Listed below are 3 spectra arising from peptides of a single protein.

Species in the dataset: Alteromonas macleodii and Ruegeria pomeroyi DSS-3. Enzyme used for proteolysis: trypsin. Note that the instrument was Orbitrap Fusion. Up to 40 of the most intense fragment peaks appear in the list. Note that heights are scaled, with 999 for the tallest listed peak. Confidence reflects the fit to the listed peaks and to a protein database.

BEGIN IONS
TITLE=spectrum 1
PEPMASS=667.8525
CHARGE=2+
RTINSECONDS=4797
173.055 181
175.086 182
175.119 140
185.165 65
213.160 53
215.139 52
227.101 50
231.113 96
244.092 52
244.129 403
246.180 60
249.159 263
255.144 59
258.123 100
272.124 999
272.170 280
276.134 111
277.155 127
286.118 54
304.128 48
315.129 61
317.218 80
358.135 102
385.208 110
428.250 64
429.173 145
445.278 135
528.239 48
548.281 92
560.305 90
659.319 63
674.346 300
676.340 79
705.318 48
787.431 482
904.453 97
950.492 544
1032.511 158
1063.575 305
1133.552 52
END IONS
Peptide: DGVLYINDQAVK, 0.99
Fragment assignments:
  173.055 b2
  185.165 internal VL-CO
  213.160 internal VL
  244.092 internal DQ
  244.129 a3
  246.180 y2
  249.159 internal LY-CO
  272.124 b3
  277.155 internal LY
  315.129 internal DQA
  317.218 y3
  358.135 internal NDQ
  385.208 b4
  428.250 y4-NH3
  429.173 internal NDQA
  445.278 y4
  560.305 y5
  674.346 y6
  787.431 y7
  950.492 y8
  1063.575 y9

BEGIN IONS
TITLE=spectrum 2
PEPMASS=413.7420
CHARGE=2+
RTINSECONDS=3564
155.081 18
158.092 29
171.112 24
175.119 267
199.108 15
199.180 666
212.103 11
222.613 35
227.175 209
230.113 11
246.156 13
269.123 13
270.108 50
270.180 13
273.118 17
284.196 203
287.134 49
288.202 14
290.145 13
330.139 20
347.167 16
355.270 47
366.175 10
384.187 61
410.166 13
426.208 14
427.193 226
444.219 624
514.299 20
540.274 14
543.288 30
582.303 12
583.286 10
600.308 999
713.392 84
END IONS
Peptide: LIGVPGDR, 0.99
Fragment assignments:
  155.081 internal PG
  158.092 y1-NH3
  171.112 internal IG
  175.119 y1
  199.180 a2
  222.613 y4^2
  227.175 b2
  270.108 internal PGD
  270.180 internal IGV
  273.118 y2-NH3
  284.196 b3
  290.145 y2
  330.139 y3-NH3
  347.167 y3
  426.208 y4-H2O
  427.193 y4-NH3
  444.219 y4
  543.288 y5
  582.303 y6-H2O
  583.286 y6-NH3
  600.308 y6
  713.392 y7

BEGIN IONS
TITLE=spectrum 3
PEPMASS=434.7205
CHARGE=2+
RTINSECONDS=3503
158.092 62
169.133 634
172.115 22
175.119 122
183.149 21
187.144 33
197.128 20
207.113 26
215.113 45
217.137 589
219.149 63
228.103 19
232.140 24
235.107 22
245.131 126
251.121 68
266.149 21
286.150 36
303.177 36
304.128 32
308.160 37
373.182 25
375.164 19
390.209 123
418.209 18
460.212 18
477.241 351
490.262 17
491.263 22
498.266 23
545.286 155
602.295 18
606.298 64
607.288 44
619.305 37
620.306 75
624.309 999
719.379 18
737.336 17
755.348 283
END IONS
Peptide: IMFSSAGR, 0.99
Fragment assignments:
  158.092 y1-NH3
  175.119 y1
  207.113 internal FS-CO
  215.113 y2-NH3
  217.137 a2
  232.140 y2
  235.107 internal FS
  245.131 b2
  286.150 y3-NH3
  303.177 y3
  373.182 y4-NH3
  390.209 y4
  460.212 y5-NH3
  477.241 y5
  606.298 y6-H2O
  607.288 y6-NH3
  624.309 y6
  737.336 y7-H2O
  755.348 y7

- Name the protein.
  Signal peptidase I (lepB, Q5LNK4, Ruegeria pomeroyi).

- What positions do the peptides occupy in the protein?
  LIGVPGDR (122-129), DGVLYINDQAVK (134-145), IMFSSAGR (254-261).

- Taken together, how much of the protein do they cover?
  In residues: 28 of 279, or 10%.